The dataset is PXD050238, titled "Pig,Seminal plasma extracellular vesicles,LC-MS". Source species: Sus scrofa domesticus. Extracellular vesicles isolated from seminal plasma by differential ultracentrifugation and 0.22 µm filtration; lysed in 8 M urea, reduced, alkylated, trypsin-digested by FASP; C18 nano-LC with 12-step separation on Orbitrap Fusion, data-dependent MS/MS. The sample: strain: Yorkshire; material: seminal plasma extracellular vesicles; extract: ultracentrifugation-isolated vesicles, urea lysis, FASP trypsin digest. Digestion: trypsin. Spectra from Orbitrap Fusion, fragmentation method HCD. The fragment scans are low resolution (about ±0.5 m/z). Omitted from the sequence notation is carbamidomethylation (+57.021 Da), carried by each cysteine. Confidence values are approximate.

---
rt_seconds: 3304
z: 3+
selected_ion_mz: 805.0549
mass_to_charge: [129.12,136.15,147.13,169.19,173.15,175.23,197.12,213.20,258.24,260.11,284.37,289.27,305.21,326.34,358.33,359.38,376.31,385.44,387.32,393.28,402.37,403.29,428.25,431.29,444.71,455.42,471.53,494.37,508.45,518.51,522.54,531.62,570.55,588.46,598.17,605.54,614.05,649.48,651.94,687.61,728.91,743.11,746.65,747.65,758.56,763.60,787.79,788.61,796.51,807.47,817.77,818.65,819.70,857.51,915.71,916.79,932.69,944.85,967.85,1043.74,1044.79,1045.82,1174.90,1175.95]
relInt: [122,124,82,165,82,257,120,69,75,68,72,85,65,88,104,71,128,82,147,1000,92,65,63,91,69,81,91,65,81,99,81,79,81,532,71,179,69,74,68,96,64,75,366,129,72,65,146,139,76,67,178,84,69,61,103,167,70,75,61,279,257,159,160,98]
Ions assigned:
y4	518.51
y4^2+	260.11
y5 +M	649.48
y6 +P	746.65
y7 +A	817.77
y8 +V	916.79
y9 +E	1045.82
y10 +E	1174.90
b4	494.37
b7 +YEE	915.71
b8 +Q	1043.74
b8^2+	522.54
y6 13C	747.65
y7 13C	818.65
y10 13C	1175.95
Best match: VWAHYEEQPVEEVAPMLEEK
How sure: 99%
Modifications: none | Calculated monoisotopic mass: 2412.1308 Da | Cleavages seen: 10 of 19 | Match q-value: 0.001 | Measured neutral mass: 2412.143 Da | Residues whose order the peaks leave open: V1-H4, Y5-E7, P9-V10, L17-K20